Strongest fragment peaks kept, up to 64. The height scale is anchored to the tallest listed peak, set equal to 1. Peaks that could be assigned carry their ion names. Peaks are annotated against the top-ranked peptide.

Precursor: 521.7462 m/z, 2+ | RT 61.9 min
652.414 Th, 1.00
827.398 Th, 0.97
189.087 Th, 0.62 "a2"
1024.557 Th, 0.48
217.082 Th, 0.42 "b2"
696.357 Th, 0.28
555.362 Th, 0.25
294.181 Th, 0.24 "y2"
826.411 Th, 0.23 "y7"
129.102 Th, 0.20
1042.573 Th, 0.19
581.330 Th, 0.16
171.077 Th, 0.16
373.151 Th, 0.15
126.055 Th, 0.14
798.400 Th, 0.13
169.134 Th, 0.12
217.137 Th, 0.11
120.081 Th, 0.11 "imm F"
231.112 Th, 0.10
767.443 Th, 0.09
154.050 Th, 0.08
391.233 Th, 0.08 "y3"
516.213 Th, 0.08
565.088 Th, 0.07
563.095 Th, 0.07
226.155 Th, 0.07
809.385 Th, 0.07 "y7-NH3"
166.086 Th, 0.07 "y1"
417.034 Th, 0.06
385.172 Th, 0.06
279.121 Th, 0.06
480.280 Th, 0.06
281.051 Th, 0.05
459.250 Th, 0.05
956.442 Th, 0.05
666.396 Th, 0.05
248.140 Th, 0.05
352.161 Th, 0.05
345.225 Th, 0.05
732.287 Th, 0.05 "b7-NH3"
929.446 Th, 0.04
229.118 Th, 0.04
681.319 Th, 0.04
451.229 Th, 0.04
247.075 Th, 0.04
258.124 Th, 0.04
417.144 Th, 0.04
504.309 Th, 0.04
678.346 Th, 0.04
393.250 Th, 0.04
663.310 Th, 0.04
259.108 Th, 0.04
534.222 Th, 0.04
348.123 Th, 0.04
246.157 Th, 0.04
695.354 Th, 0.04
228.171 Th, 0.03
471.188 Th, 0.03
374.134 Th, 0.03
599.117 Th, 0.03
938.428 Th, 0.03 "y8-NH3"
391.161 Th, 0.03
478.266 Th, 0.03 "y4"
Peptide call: SESNFSPKF [99%]
Modified residues: none
Elemental formula: C47H67N11O16
Calculated monoisotopic mass: 1041.4767 Da
Matched intensity: 24%
Backbone bonds with an ion: 5 of 8
Protein match: ADP-ribose pyrophosphatase, mitochondrial (NUDT9, Q9BW91)
Location: 116-124
Species: Homo sapiens
Observed mass: 1041.478 Da
Further peaks fit a co-eluting peptide: SEMDTSVKF, charge 2, m/z 522.24; its peaks: b3 = 348.123; y3 = 393.250; y4 = 480.280; y5 = 581.330; y6 = 696.357; y7 = 827.398; y8 = 956.442

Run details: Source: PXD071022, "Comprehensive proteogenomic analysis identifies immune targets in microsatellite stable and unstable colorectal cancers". Sample source (organism): Homo sapiens. Sample details: material: primary tumor tissue (colon); clinical group: colorectal adenocarcinoma; extract: HLA class I peptides (W6/32 immunoprecipitation). Sample preparation did not include digestion with a protease. MS instrument: Orbitrap Ascend.